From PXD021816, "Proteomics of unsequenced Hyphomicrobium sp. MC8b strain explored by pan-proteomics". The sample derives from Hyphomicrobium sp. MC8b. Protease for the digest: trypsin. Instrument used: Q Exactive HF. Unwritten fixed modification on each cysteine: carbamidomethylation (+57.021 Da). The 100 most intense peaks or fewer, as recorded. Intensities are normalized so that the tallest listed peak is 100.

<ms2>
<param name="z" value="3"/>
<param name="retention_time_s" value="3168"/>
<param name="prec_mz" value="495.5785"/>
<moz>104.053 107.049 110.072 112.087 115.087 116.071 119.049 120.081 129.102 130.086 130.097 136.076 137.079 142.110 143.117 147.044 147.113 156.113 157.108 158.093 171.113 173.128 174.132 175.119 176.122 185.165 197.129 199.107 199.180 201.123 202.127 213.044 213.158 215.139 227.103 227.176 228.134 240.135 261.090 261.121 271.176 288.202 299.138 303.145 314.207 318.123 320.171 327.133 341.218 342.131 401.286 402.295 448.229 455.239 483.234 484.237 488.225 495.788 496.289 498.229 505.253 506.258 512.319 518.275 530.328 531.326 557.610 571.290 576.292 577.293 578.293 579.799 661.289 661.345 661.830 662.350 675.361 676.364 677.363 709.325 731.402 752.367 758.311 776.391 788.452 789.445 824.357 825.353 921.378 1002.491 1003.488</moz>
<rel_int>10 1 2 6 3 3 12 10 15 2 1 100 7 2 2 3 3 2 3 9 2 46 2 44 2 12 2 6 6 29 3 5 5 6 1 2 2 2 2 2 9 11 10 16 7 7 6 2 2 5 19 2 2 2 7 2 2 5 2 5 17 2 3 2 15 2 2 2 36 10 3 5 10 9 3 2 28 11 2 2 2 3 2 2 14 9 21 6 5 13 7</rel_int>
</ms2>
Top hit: YYRPEDMELLR [99%]
Molecular formula: C66H101N17O20S
Calculated mass: 1483.7129 Da
Bonds covered: 8 of 10
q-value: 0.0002
Measured neutral mass: 1483.714 Da
Ions assigned: 104.05 imm(M) | 112.09 imm(R-17) | 136.08 imm(Y) | 137.08 imm(Y) isotope | 157.11 y1-18 | 158.09 y1-17 | 175.12 y1 | 176.12 y1 isotope | 199.11 PE-28 internal | 199.18 LL-28 internal | 227.10 PE internal | 227.18 LL internal | 261.09 ME internal | 271.18 y2-17 | 288.20 y2 | 299.14 a2 | 320.17 YR internal | 327.13 b2 | 342.13 PED internal | 401.29 y3 | 455.24 a3 | 483.23 b3 | 484.24 b3 isotope | 498.23 RPED internal | 512.32 y4-18 | 530.33 y4 | 531.33 y4 isotope | 571.29 y9-17^2 | 579.80 y9^2 | 709.33 b5 | 776.39 y6 | 824.36 b6 | 825.35 b6 isotope | 1002.49 y8 | 1003.49 y8 isotope